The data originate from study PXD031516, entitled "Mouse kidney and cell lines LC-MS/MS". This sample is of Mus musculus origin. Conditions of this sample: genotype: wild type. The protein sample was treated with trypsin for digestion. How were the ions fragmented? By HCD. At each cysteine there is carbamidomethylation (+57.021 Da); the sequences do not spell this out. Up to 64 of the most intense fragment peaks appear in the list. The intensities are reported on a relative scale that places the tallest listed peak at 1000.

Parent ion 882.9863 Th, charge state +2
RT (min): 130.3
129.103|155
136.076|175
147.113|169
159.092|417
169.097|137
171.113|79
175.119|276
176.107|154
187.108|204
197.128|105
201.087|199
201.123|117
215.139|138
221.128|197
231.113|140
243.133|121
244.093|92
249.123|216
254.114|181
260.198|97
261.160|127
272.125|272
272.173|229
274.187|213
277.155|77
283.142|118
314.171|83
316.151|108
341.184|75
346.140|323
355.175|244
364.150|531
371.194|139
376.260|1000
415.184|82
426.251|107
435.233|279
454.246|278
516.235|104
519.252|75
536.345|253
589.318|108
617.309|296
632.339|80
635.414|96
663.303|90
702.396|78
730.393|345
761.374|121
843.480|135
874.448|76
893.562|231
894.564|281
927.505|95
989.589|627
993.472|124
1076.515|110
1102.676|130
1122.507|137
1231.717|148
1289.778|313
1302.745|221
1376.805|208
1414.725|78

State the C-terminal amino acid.
K, that is, lysine.

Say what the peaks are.
y1-H2O+: 129.103
Y immonium: 136.076
y1+: 147.113
W immonium: 159.092
a2+: 221.128
b2-H2O+: 231.113
b2+: 249.123
y2+: 260.198
int. AEI: 314.171
int. TDV: 316.151
b3-H2O+: 346.140
int. PAW: 355.175
b3+: 364.150
int. DVAE: 415.184
int. PAWV: 454.246
y4+: 536.345
int. PAWVY: 617.309
y5+: 635.414
b6+: 663.303
int. PAWVYL: 730.393
y8+: 989.589
y9+: 1102.676
y10+: 1231.717
y11+: 1302.745

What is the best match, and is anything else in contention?
FTDVAEIPAWVYLLK, 0.99

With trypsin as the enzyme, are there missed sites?
No missed sites.

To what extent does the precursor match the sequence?
The computed m/z is 882.9822; the error is therefore +4.7 ppm.